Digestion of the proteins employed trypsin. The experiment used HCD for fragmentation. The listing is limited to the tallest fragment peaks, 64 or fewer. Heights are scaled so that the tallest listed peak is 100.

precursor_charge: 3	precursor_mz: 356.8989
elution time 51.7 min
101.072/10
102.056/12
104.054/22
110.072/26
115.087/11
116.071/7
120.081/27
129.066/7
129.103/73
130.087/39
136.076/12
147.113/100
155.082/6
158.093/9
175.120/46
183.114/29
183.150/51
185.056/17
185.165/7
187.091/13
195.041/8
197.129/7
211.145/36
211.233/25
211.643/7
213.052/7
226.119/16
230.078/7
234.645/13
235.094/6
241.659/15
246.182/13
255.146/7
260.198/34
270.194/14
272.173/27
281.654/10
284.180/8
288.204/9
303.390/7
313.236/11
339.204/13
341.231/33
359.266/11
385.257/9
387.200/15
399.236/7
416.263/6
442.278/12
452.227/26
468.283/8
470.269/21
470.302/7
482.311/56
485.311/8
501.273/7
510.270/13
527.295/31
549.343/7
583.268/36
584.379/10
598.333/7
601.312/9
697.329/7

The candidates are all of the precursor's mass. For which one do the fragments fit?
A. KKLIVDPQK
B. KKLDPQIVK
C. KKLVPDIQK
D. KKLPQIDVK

It's B: KKLDPQIVK. For the b and y ions, the match counts are 2 for A, 6 for B, 2 for C and 3 for D.

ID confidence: very strong
Annotated peaks:
Imm-Q	101.072
b2²⁺	129.103
y1-NH3	130.087
y1	147.113
b4-NH3²⁺	234.645
y2	246.182
y5-NH3²⁺	284.180
int. PQI	339.204
y3	359.266
b4-NH3	468.283
y4-NH3	470.302
b4	485.311
y5	584.379